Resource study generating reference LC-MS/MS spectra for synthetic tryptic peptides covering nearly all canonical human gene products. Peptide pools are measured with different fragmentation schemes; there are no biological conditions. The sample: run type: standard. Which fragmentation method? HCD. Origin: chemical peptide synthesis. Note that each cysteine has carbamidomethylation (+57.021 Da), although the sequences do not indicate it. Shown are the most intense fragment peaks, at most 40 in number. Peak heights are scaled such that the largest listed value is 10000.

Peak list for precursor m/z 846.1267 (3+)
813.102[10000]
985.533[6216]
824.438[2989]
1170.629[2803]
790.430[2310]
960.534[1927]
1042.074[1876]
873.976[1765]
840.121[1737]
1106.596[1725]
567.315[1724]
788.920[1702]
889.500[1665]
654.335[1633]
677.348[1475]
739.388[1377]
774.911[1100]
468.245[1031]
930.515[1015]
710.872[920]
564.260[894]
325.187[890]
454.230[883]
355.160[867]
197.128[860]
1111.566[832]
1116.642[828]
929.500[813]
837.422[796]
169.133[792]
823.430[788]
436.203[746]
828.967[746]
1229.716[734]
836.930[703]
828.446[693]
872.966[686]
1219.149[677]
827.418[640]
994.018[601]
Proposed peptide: VPGAELPTDRGVDLGVAVILQSSDK - 0.99
PTMs: none | Backbone bonds with an ion: 15 of 24 | Order taken from the database: G3-A4, P7-D9, R10-D13, S22-K25
Peak assignments:
169.13 → a2
197.13 → b2
325.19 → b4
355.16 → int. PGAE
436.20 → y4
454.23 → b5
468.25 → int. PGAEL
564.26 → y5
567.32 → b6
654.34 → b13 2+
677.35 → y6
710.87 → b14 2+
739.39 → b15 2+
788.92 → b16 2+
790.43 → y7
813.10 → y24 3+
824.44 → b17 2+
828.97 → y16 2+
840.12 → precursor-H2O 3+
873.98 → b18 2+
889.50 → y8
930.52 → b19 2+
960.53 → y9
985.53 → y19 2+
1042.07 → y20 2+
1106.60 → y21 2+
1170.63 → y23 2+
1219.15 → y24 2+
1229.72 → y12